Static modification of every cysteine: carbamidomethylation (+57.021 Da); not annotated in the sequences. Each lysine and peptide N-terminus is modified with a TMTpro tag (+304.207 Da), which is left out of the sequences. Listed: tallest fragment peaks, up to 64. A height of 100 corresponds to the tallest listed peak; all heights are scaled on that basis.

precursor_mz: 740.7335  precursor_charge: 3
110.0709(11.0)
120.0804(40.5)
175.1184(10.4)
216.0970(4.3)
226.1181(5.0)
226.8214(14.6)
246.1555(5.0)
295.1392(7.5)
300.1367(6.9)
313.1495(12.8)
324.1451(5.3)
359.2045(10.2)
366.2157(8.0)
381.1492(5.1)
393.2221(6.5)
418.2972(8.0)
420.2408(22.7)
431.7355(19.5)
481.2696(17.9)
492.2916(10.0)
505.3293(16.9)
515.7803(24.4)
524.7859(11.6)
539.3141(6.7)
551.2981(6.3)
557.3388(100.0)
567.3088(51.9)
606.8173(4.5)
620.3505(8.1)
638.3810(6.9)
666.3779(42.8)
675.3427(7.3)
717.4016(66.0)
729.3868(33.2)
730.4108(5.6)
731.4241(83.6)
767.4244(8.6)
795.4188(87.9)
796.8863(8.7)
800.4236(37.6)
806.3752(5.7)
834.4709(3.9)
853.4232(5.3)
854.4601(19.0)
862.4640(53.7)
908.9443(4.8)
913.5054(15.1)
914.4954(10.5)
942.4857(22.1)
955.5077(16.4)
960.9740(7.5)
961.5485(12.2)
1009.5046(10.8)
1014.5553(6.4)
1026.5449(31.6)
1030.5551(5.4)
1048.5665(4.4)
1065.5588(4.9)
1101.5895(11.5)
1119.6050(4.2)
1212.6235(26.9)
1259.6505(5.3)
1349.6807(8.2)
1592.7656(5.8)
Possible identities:
* LSPEMVSASTLAGDPITAR [99%]
Calculated monoisotopic mass: 2219.1792 Da
Explained intensity: 36%
Precursor neutral mass: 2219.179 Da
Marked peaks: 557.34 y5; 731.42 b4; 862.46 b5; 800.42 y8; 729.39 y7; 505.33 b2; 913.51 y9; 1101.59 y11; 175.12 y1; 418.30 b1; 1014.56 y10; 551.30 y11^2; 1030.56 b7-H2O; 1259.65 y13; 246.16 y2; 1048.57 b7; 1119.61 b8; 834.47 a5
Probably co-isolated: DFVEFPSQINEHWATHPQVFAR, 4+, precursor 740.63. Ions: 393.22 y3; 492.29 y4; 567.31 b2; 620.35 y5; 666.38 b3; 717.40 y6; 795.42 b4; 854.46 y7; 942.49 b5; 955.51 y8; 1026.54 y9; 1212.62 y10; 1349.68 y11; 1592.77 y13

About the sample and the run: The proteins were cleaved with trypsin. The data come from Orbitrap Fusion Lumos.